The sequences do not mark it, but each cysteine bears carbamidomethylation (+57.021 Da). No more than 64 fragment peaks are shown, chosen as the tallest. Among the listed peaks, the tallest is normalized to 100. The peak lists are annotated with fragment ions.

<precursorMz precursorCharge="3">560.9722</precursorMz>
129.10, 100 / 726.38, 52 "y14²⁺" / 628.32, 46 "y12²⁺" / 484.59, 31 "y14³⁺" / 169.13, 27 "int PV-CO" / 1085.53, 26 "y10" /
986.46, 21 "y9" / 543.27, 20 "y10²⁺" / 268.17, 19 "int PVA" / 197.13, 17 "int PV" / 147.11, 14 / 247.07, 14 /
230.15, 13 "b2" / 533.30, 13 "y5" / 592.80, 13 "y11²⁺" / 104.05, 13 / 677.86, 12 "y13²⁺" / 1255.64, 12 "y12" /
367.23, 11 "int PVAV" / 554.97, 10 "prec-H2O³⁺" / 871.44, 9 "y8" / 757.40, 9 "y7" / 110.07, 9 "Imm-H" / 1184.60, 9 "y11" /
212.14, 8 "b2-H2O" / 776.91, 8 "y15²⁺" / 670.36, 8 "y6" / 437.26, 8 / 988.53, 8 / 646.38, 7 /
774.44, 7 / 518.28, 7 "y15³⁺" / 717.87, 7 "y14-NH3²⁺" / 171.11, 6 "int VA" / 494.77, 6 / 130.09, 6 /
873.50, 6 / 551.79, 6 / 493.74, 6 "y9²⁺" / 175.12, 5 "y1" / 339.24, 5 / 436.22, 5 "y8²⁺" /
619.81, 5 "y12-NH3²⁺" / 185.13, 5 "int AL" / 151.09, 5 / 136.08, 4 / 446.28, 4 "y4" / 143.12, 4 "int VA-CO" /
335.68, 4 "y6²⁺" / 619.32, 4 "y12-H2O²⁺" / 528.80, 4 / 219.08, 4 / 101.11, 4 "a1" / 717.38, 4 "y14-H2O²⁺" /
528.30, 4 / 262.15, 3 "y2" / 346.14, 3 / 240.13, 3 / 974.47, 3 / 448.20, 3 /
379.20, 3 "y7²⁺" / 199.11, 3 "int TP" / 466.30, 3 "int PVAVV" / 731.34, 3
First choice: KTPVAVVDNSHSALSR, probability 99%
Calculated monoisotopic mass: 1679.8955 Da; Precursor mass error: -0.4 ppm; Explained intensity: 67%; Bond coverage: 14 of 15; Observed mass: 1679.895 Da
Further peaks fit a co-eluting peptide: MDVQKELEK (2+, m/z 560.29): 147.11 = y1, 247.07 = b2, 346.14 = b3, 646.38 = y5, 731.34 = b6, 774.44 = y6, 873.50 = y7, 988.53 = y8

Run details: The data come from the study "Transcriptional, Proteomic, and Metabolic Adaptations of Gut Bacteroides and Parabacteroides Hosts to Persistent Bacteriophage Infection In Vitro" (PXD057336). Proteins were cut into peptides with trypsin. MS2 spectra: HCD, acquired on Orbitrap Exploris 480.